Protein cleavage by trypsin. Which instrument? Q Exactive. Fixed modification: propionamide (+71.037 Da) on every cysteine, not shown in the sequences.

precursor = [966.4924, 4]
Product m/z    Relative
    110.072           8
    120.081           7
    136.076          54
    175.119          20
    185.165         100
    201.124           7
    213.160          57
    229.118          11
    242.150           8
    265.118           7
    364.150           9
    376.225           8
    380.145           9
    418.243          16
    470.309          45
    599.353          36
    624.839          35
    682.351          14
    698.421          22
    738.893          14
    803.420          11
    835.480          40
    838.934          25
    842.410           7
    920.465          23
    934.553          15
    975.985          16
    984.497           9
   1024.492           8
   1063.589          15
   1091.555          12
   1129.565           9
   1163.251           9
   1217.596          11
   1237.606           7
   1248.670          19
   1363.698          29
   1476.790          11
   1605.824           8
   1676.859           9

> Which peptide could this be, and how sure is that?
{"VIYTDFNINRPTAYNIQYAEIDGQEVHVEPVVR": 0.99}

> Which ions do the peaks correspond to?
ion	m/z
a2	185.165
b2	213.160
Imm-Y	136.076
y4	470.309
y7	835.480
y5	599.353
y11^2+	624.839
y12	1363.698
y15^2+	838.934
y16^2+	920.465
y6	698.421
y1	175.119
y11	1248.670
y7^2+	418.243
y17-NH3^2+	975.985
y9	1063.589
y8	934.553
y12^2+	682.351
y13^2+	738.893
y14^2+	803.420
int. ID	229.118
y13	1476.790
y31^3+	1217.596
y17^2+	984.497
int. YTD	380.145
y30^3+	1163.251
int. TDF	364.150
y15	1676.859
b19^2+	1129.565
Imm-H	110.072
b3	376.225
int. IQ	242.150
y14	1605.824
int. YT	265.118
Imm-F	120.081
int. ID-CO	201.124

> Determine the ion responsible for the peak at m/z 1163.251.
Peak at m/z 1163.251, assigned y30^3+: the last 30 residues (TDFNINRPTAYNIQYAEIDGQEVHVEPVVR), charge 3+.

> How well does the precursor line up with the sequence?
That is an error of +2.0 ppm, since the calculated m/z is 966.4904.

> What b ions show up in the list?
b2, b3 and b19.

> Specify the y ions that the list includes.
y1, y4, y5, y6, y7, y8, y9, y11, y12, y13, y14, y15, y16, y17, y30 and y31.